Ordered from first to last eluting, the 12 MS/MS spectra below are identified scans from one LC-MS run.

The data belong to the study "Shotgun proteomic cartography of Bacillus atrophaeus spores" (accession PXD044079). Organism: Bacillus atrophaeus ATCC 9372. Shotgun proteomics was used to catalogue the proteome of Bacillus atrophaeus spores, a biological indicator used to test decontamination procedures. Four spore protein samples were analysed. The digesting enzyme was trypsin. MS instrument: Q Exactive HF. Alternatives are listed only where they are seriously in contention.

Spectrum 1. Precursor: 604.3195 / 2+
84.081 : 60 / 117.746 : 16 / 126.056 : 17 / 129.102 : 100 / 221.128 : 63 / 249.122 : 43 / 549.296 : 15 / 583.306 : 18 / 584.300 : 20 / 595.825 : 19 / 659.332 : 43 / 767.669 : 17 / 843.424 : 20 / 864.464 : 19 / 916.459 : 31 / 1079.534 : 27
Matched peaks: y1-H2O (129.102), Imm-K-NH3 (84.081), y6 (659.332), y9 (916.459), y10 (1079.534), b5 (549.296)
First choice: KYASVPSEQAK, probability 90%
Intensity explained: 52% | Observed mass: 1206.624 Da

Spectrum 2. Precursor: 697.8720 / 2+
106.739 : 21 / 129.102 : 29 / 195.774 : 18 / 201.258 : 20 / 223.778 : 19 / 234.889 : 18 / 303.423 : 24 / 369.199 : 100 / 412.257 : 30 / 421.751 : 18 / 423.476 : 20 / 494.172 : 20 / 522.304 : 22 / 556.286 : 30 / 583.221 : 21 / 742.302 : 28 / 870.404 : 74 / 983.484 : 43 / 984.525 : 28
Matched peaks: y3 (369.199), y7 (870.404), y8 (983.484), b4 (412.257), y9++ (556.286), y6 (742.302)
First choice: LGIQLKEEDHGR, probability 90%
Intensity explained: 52% | Observed mass: 1393.729 Da

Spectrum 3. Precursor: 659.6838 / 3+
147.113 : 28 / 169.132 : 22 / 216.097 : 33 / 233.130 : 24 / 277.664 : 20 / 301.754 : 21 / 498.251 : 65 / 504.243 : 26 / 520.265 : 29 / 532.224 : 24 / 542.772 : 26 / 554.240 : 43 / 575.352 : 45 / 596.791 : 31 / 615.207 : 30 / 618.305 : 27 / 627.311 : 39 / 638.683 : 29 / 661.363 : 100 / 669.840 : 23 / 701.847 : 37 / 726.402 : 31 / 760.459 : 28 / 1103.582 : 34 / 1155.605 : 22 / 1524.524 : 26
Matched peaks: y5 (575.352), b12++ (701.847), y13++ (726.402), y1 (147.113), a2 (233.130), y10 (1155.605)
First choice: M(+15.99)LQHPAKPDRPDPLFAK, probability 90%
Intensity explained: 22% | Observed mass: 1976.030 Da

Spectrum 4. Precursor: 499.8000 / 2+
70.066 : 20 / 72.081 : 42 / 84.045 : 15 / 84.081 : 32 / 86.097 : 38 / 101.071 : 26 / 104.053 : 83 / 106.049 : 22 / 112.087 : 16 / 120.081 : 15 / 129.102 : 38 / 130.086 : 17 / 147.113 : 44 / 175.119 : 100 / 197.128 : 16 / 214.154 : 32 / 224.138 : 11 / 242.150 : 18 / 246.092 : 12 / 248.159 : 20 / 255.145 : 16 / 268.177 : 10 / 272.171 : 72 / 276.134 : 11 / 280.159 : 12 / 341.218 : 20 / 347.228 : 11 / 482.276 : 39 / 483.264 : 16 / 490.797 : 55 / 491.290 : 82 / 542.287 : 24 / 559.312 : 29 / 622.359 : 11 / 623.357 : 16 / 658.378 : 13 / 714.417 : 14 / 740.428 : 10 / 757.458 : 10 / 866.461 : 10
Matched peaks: y1 (175.119), Imm-M (104.053), p-NH3++ (491.290), p-H2O++ (490.797), Imm-V (72.081), Imm-L/I (86.097), a2 (214.154), y4 (559.312), a1 (101.071), y4-NH3 (542.287), Imm-P (70.066), b3 (341.218), b2 (242.150), Imm-R-NH3 (112.087), internal-VP (197.128), Imm-Q-NH3 (84.045), y5 (658.378), y4++ (280.159), b2-H2O (224.138), y6-NH3 (740.428)
First choice: QLVVPMRR, probability 99%
Intensity explained: 60% | Observed mass: 997.585 Da

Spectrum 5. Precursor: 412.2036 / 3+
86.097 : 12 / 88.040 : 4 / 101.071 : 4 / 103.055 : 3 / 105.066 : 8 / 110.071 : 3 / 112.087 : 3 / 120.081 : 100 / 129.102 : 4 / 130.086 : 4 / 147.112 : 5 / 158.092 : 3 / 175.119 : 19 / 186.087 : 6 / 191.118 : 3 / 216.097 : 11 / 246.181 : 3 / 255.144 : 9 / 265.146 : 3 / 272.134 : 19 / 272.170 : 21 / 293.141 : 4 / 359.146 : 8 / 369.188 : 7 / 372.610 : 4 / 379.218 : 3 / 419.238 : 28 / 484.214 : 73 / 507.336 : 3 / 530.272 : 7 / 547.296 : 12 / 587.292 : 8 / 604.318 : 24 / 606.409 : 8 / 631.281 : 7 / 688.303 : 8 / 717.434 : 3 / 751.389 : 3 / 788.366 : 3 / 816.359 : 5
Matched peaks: Imm-F (120.081), b4 (484.214), y3 (419.238), y5 (604.318), y2 (272.170), b2 (272.134), y1 (175.119), y4 (547.296), y2-NH3 (255.144), y5-NH3 (587.292), b6 (688.303), y4-NH3 (530.272), b5 (631.281), b3 (369.188), internal-GQ (186.087), b7 (816.359), Imm-Q (101.071), Imm-D (88.040), Imm-R-NH3 (112.087), y1-NH3 (158.092), a7 (788.366), y6 (751.389)
First choice: RDPDFGQFPR, probability 99%
Intensity explained: 80% | Observed mass: 1233.589 Da

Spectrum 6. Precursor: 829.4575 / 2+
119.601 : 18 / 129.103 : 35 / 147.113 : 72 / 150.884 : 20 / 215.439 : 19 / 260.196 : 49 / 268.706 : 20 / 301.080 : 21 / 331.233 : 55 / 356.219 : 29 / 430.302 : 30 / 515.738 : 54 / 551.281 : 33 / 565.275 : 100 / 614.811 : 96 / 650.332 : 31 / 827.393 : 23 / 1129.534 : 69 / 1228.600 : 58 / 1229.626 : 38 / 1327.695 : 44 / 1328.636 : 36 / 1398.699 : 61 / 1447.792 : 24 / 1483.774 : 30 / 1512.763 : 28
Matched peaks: b10++ (565.275), b11++ (614.811), y1 (147.113), b10 (1129.534), b13 (1398.699), b11 (1228.600), y3 (331.233), b9++ (515.738), y2 (260.196), b12 (1327.695), y1-H2O (129.103), y4 (430.302)
First choice: MNVNDRTQAVVVAIK, probability 90%
Intensity explained: 66% | Observed mass: 1656.900 Da

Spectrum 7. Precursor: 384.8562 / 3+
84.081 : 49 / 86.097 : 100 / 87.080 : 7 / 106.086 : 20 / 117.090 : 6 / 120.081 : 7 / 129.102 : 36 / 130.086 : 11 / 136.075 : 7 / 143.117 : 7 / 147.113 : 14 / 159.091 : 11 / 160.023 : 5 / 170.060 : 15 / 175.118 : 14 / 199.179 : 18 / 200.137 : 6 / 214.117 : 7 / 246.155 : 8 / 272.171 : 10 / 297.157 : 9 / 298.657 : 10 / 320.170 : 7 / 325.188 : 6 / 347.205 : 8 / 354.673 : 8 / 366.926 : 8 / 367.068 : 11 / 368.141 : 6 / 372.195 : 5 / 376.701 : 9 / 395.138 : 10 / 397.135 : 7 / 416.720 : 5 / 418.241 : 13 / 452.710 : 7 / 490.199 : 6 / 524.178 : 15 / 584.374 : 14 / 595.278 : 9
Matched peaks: Imm-K-NH3 (84.081), y1 (175.118), y5++ (297.157), y2 (246.155), Imm-F (120.081), b2 (200.137)
First choice: KAAC(+57.02)EAEFAR, probability 90%
Intensity explained: 17% | Observed mass: 1151.547 Da

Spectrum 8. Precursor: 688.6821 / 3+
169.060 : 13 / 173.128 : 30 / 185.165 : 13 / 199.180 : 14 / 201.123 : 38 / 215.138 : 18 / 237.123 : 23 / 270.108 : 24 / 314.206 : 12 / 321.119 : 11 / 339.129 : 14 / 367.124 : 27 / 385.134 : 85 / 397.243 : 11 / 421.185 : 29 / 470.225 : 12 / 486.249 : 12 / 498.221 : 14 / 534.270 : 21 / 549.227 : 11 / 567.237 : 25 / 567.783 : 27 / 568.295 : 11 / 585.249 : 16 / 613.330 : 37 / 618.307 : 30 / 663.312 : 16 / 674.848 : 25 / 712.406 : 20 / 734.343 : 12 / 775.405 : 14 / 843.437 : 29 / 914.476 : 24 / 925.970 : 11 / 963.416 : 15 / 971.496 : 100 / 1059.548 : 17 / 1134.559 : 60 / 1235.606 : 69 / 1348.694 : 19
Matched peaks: y9 (971.496), b4-H2O (385.134), y11 (1235.606), y10 (1134.559), internal-LS (201.123), y5 (613.330), y11++ (618.307), internal-LS-CO (173.128), y7 (843.437), y10++ (567.783), y12++ (674.848), y8 (914.476), b3-H2O (270.108), y12 (1348.694), internal-IT (215.138), b6-H2O (585.249), b5-H2O (498.221), b2-H2O (169.060), y9++ (486.249), internal-LSI (314.206)
First choice: EGTDLSIITYGAMVHESLK, probability 90%
Intensity explained: 68% | Observed mass: 2063.024 Da

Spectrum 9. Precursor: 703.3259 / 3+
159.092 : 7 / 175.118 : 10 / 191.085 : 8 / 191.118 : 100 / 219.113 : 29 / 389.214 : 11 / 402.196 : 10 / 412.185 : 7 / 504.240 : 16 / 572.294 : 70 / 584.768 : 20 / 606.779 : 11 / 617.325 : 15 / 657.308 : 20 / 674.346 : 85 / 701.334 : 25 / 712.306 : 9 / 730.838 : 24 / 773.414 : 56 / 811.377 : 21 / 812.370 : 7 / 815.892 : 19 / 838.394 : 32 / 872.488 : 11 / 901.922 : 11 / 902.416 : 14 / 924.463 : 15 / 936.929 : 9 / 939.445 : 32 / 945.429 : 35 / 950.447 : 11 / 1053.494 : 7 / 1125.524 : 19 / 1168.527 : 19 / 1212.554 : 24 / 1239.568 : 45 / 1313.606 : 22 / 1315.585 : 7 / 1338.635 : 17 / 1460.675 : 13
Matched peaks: a2 (191.118), y4 (572.294), y16++ (945.429), y6 (838.394), y7 (939.445), b2 (219.113), y5 (701.334), y11++ (730.838), y9 (1212.554), y10 (1313.606), y10++ (657.308), y13++ (815.892), y8 (1125.524), y15++ 13C (902.416), y11 (1460.675), y15++ (901.922), y9++ (606.779), y1 (175.118), y16-NH3++ (936.929), Imm-W (159.092)
First choice: AFSGDGLFTSWTHEPNWR, probability 99%
Intensity explained: 57% | Observed mass: 2106.956 Da

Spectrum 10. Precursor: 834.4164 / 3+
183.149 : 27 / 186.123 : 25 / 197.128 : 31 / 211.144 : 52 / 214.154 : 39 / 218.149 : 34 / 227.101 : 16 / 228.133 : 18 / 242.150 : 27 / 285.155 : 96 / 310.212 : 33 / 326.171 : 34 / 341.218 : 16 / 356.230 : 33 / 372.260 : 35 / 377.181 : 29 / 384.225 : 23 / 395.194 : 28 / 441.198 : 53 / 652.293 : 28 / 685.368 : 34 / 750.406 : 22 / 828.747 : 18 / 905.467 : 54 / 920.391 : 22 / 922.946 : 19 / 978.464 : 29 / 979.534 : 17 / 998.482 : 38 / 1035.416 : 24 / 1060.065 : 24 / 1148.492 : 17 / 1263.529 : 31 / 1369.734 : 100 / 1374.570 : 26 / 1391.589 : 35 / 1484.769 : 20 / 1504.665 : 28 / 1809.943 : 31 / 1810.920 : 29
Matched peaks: internal-VQG (285.155), a2 (214.154), y12 (1391.589), y2 (218.149), b3-NH3 (326.171), y11 (1263.529), y18-NH3++ (978.464), y6 (652.293), y13 (1504.665), b2 (242.150), y12-NH3 (1374.570), y9 (1035.416), y8 (920.391), y17++ (922.946), p-NH3+++ (828.747), internal-GGL (228.133), y10 (1148.492), internal-GGLL (341.218)
First choice: QLTSVQGGLLIQDLDMHGFDDAK, probability 90%
Intensity explained: 42% | Observed mass: 2500.227 Da

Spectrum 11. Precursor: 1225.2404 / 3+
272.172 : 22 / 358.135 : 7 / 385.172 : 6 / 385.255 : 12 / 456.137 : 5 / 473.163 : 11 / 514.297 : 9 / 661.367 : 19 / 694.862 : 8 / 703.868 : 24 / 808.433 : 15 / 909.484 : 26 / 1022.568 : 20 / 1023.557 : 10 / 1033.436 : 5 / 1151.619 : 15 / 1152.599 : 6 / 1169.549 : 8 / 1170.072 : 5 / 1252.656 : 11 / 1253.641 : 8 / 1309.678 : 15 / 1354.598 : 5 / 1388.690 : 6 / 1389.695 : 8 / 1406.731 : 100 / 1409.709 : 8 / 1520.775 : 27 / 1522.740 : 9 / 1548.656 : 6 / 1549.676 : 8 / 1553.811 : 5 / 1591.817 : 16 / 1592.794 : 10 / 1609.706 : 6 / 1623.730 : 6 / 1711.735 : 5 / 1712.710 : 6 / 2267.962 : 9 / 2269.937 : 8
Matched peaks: y12 (1406.731), y13 (1520.775), y7 (909.484), y12++ (703.868), y2 (272.172), y8 (1022.568), y5 (661.367), y14 (1591.817), y11 (1309.678), y6 (808.433), y9 (1151.619), y3 (385.255), internal-NQDD (473.163), y10 (1252.656), b20 (2267.962), y4 (514.297), y12-H2O++ (694.862), y12-NH3 (1389.695), internal-NQD (358.135), internal-PGTE (385.172), b14 (1711.735), b18-NH3++ (1033.436)
First choice: SVNQDDPTMYHLFYGDQAANPGTELTFFEIPR, probability 90%
Intensity explained: 75% | Observed mass: 3672.699 Da

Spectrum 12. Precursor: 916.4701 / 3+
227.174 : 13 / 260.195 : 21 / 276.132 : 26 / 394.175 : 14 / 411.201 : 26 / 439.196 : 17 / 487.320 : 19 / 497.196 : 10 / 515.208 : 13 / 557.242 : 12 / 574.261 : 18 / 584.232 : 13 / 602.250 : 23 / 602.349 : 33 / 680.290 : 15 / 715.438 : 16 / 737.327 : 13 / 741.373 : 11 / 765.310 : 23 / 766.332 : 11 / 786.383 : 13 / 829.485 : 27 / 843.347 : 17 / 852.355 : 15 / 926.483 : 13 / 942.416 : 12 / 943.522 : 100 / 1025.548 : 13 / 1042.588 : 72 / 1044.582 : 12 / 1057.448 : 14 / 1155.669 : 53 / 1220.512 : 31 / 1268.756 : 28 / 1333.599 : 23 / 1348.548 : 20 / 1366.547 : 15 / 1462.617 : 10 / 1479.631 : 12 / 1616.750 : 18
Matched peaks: y8 (943.522), y9 (1042.588), y10 (1155.669), y5 (602.349), y11 (1268.756), y7 (829.485), a4 (411.201), b3 (276.132), b5 (602.250), b6 (765.310), y2 (260.195), b12-H2O (1348.548), y4 (487.320), a5 (574.261), b4 (439.196), y6 (715.438), b12 (1366.547), b7 (852.355), internal-PSENS (515.208), a6 (737.327), y8-NH3 (926.483), internal-LL (227.174), y9-NH3 (1025.548), b13 (1479.631), b13-NH3 (1462.617)
First choice: AGFYYYSPSENSLLLVNNIDQVIK, probability 99%
Intensity explained: 74% | Observed mass: 2746.388 Da